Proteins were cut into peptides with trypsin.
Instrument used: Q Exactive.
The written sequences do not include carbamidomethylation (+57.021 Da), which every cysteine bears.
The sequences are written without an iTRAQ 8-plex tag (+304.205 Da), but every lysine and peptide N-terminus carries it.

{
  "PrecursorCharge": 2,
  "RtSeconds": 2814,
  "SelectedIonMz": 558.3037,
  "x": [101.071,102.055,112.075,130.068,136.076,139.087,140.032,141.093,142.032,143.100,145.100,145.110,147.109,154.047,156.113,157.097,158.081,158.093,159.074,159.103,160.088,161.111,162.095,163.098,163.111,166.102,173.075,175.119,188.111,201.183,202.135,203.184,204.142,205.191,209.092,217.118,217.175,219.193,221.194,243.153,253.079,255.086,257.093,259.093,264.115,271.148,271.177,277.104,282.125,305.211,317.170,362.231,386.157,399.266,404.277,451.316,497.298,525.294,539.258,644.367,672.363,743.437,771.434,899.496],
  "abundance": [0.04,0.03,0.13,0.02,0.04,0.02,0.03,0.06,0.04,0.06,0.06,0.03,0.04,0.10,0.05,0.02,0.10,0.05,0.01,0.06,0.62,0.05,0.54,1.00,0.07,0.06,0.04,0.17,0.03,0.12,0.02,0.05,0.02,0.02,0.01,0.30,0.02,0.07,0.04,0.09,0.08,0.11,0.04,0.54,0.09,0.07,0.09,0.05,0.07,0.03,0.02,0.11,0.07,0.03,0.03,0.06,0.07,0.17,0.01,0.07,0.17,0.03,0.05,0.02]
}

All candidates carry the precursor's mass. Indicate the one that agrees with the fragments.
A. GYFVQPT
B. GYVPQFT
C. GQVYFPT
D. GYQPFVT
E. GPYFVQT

It is A, GYFVQPT. Matched b and y ions stand at 6 for A, 2 for B, 3 for C, 2 for D and 1 for E.

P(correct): 0.90
Peak assignments: 101.07 [Q immonium], 102.06 [y1-H2O], 136.08 [Y immonium], 217.12 [y2], 305.21 [whole tag], 362.23 [b1], 497.30 [a2], 525.29 [b2], 644.37 [a3], 672.36 [b3], 743.44 [a4], 771.43 [b4], 899.50 [b5]